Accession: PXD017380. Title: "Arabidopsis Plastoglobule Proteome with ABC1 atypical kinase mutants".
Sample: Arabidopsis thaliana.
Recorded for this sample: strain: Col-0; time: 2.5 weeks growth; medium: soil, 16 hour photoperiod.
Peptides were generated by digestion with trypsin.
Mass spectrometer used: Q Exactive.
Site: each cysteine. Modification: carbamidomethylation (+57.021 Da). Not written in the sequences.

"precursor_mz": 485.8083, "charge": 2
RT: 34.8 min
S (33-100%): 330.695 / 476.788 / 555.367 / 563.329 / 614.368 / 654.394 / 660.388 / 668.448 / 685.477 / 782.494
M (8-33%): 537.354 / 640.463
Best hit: RVVVTLNGI (probable, 90%)
PTMs: none | Error: +5.1 ppm | Bonds covered: 3 of 8 | Order not shown by the fragments: R1-T5, G8-I9
Annotated peaks: b5-H2O 537.35 | b5 555.37 | b6 668.45 | b7 782.49